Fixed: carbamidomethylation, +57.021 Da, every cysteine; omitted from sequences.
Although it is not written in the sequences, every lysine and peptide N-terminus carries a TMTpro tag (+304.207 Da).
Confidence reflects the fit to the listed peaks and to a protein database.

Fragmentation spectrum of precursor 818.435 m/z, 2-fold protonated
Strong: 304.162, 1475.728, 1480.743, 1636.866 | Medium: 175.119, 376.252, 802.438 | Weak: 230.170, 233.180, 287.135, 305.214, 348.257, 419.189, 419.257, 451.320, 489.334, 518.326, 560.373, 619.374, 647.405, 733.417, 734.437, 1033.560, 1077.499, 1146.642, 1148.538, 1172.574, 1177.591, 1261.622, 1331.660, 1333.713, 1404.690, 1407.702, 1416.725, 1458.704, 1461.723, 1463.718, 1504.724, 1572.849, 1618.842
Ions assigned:
175.119 → y1
287.135 → y2-NH3
304.162 → y2
305.214 → tag ion
348.257 → a1
376.252 → b1
419.189 → y3
489.334 → b2
560.373 → b3
647.405 → b4
734.437 → b5
1033.560 → b8
1146.642 → b9
Call: ALASSGNQLADER (0.99)
Modified residues: only the fixed ones
Theoretical neutral mass: 1634.8549 Da
Protein match: ProSAAS (PCSK1N, A0A9F2NGX3)
Location: 94-106

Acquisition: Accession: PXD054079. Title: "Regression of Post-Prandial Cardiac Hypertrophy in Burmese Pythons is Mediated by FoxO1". Taxon: Python bivittatus. Conditions of this sample: material: heart ventricle tissue; mixed: pooled feeding timepoints (TMT multiplex). The digestion used trypsin. Spectra were acquired on Q Exactive HF-X. Fragment peaks have been charge-reduced to 1+ wherever their charge could be determined.